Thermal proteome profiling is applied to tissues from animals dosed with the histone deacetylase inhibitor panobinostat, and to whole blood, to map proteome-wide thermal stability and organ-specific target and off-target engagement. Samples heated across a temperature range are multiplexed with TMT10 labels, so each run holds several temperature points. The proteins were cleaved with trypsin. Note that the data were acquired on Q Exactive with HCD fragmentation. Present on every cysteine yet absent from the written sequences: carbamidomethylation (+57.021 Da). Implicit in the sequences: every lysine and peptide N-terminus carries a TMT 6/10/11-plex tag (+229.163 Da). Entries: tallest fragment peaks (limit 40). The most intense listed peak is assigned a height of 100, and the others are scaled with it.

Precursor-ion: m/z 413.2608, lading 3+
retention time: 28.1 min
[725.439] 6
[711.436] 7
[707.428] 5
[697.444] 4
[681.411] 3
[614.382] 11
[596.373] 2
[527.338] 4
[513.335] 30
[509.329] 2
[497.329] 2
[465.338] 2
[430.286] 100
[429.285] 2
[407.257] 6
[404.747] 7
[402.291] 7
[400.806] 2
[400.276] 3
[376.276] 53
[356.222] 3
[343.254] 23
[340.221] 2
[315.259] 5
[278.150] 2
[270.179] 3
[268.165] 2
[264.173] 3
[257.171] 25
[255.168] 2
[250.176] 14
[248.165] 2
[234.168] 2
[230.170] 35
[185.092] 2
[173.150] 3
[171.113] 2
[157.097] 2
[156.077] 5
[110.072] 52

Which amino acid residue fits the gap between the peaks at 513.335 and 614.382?
The observed gap, 101.047, agrees with the residue mass of threonine (T), 101.048.

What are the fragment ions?
b2 = 430.286; y1 = 376.276; immonium H = 110.072; tag ion = 230.170; y2 = 513.335; y2^2 = 257.171; b1 = 343.254; y3 = 614.382; y5^2 = 404.747; a2 = 402.291; y4 = 711.436; b5 = 725.439; parent-H2O^3 = 407.257; b5-H2O = 707.428; a1 = 315.259; b3 = 527.338; a5 = 697.444; y4^2 = 356.222; y3-H2O = 596.373; int SP-CO = 157.097; int SP = 185.092; b3-H2O = 509.329

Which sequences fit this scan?
LSPPTHK
Confidence: 0.99
Other candidates: none found

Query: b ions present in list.
b1, b2, b3 and b5.

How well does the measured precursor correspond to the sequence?
A theoretical m/z of 413.2605 puts the error at +0.8 ppm.